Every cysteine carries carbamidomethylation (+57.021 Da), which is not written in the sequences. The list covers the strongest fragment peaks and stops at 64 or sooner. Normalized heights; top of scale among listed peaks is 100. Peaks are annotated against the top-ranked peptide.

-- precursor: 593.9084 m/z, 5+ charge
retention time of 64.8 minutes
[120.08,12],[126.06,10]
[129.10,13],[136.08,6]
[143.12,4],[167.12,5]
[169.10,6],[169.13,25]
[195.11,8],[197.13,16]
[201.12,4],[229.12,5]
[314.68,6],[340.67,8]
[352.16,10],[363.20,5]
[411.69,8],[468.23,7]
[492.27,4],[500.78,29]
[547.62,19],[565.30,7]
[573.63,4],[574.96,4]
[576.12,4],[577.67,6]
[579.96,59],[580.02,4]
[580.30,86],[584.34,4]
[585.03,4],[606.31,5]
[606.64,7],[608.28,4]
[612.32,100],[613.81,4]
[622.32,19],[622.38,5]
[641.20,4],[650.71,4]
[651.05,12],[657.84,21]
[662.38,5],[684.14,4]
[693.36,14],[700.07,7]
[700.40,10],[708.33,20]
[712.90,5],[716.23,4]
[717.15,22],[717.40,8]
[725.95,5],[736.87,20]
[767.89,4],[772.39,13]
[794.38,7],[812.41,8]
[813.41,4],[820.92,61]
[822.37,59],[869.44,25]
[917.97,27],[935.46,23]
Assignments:
- y8++, 500.78
- y9++ +E, 565.30
- y10++ +N, 622.32
- y11++ +A, 657.84
- y12++ +A, 693.36
- y13++ +S, 736.87
- y14++ +A, 772.39
- y15++ +P, 820.92
- y15+++, 547.62
- y16++ +P, 869.44
- y16+++, 579.96
- y17++ +P, 917.97
- y17+++, 612.32
- b3 +DVH, 352.16
- b6 +QDL, 708.33
- b7 +N, 822.37
- b7++, 411.69
- b8 +I, 935.46
- b8++, 468.23
- y8-NH3++, 492.27
- y10-NH3++, 613.81
- y15-NH3++, 812.41
- b11-NH3++, 606.31
- a7, 794.38
- int(PP-CO), 167.12
- int(PA), 169.10
- int(PV-CO), 169.13
- int(PP), 195.11
- int(PV), 197.13
- int(DL-CO), 201.12
- int(DL), 229.12
- int(PPPA), 363.20
- y16+++ 13C, 580.30
Best candidate: DVHQDLNIPVPPPASAANEPNAKRQRM [secure, 99%]
PTMs: none | Chemical formula: C126H205N41O40S | Precursor error: +2.3 ppm | Explained intensity: 78% | Protein match: Proteasome activator complex subunit 3 isoform X1 (LOC113498463, A0A7E5W0X8) | Protein positions: 56-82 | Organism: Trichoplusia ni | Neutral mass: 2964.506 Da | Residues whose order the peaks leave open: D1-H3, Q4-L6, P9-V10, P20-M27

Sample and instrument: The sample was sourced from Trichoplusia ni. The sample: strain: High Five cells; material: purified recombinant human UBR4/KCMF1/CALM1 complex with copurified insect proteins; extract: HisTrap affinity and size-exclusion purification. Proteolysis: Asp-N. These are HCD spectra acquired on Orbitrap Exploris 480.